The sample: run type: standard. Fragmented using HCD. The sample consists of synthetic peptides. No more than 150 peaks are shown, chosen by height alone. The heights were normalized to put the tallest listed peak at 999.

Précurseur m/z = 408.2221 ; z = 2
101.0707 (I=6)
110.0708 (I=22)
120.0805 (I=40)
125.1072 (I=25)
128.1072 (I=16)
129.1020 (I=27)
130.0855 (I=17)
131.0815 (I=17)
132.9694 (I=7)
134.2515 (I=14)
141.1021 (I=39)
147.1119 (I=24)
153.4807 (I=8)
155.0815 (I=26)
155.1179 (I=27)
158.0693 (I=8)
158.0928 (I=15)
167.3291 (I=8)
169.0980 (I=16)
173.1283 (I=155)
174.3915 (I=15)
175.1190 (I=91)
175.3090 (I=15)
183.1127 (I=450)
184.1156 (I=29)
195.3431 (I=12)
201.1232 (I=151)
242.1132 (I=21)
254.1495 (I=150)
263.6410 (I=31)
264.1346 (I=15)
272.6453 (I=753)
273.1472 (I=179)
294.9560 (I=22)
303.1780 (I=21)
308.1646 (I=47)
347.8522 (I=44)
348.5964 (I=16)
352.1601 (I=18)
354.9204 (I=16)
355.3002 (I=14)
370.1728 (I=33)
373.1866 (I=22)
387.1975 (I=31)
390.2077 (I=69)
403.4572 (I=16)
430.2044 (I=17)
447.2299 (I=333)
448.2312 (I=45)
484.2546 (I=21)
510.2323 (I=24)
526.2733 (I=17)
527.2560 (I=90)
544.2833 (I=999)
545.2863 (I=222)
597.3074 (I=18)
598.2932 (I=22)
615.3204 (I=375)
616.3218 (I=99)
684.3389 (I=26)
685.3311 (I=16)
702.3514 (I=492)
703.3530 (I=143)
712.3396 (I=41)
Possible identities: {"LSAPGSQR": "99%"}
Calculated monoisotopic mass: 814.4297 Da
Residues the ladder does not order: none
Annotated peaks: 101.0707 is immonium Q | 141.1021 is int AP-CO | 155.0815 is int PG | 158.0928 is y1-NH3 | 169.0980 is int AP | 173.1283 is a2 | 175.1190 is y1 | 183.1127 is b2-H2O | 184.1156 is b2-H2O M+1 | 201.1232 is b2 | 242.1132 is int PGS | 254.1495 is b3-H2O | 263.6410 is y5-H2O²⁺ | 264.1346 is y5-NH3²⁺ | 272.6453 is y5²⁺ | 273.1472 is y5²⁺ M+1 | 303.1780 is y2 | 308.1646 is y6²⁺ | 370.1728 is int PGSQ | 373.1866 is y3-NH3 | 390.2077 is y3 | 430.2044 is y4-NH3 | 447.2299 is y4 | 448.2312 is y4 M+1 | 526.2733 is y5-H2O | 527.2560 is y5-NH3 | 544.2833 is y5 | 545.2863 is y5 M+1 | 597.3074 is y6-H2O | 598.2932 is y6-NH3 | 615.3204 is y6 | 616.3218 is y6 M+1 | 684.3389 is y7-H2O | 685.3311 is y7-NH3 | 702.3514 is y7 | 703.3530 is y7 M+1